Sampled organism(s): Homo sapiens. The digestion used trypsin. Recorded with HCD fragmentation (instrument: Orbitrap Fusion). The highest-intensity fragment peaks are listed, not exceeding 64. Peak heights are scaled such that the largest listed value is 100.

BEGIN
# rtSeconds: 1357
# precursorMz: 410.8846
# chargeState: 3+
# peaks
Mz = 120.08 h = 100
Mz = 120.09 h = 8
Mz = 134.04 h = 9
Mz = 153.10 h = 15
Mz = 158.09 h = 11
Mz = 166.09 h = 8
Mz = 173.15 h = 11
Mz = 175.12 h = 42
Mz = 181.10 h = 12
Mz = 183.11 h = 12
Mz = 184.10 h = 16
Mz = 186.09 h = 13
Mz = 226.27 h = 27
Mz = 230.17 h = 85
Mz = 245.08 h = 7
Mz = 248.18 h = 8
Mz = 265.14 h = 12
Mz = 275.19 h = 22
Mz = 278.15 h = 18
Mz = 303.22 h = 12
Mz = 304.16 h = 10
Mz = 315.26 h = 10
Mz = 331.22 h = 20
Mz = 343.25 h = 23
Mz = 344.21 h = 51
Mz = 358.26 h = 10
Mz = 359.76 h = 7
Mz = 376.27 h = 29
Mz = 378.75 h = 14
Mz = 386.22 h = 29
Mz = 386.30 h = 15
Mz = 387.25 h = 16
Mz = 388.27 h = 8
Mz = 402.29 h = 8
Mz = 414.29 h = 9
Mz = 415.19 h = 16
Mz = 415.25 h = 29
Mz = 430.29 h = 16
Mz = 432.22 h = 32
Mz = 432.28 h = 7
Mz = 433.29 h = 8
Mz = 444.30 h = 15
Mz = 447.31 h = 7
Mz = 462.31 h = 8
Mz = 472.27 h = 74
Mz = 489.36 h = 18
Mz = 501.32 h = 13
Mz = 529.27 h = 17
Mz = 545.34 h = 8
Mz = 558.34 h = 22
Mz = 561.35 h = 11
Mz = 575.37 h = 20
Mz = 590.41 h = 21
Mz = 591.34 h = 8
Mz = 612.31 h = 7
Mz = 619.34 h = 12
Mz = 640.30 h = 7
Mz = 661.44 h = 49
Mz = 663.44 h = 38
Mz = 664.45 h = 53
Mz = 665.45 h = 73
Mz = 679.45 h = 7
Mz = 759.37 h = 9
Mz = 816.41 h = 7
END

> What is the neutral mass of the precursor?
That works out to 1229.632 Da: (m/z − 1.00728) × 3.

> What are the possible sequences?
[TMT6plex]-NAGFT[Dehydrated]PQER
Estimated confidence: strong

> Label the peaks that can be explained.
120.08 immonium F, 158.09 y1-NH3, 175.12 y1, 230.17 intact tag, 265.14 y4++, 304.16 y2, 344.21 b1, 387.25 a2, 415.19 y3-NH3, 415.25 b2, 432.22 y3, 472.27 b3, 529.27 y4, 591.34 a4, 612.31 y5, 619.34 b4, 759.37 y6

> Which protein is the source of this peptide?
DNA repair nuclease/redox regulator APEX1 (APEX1, P27695), residues 229 to 237.

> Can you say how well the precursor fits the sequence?
The deviation from the calculated m/z of 410.8858 is -2.9 ppm.

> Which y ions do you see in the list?
y1, y2, y3, y4, y5 and y6.

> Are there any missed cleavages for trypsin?
None were missed.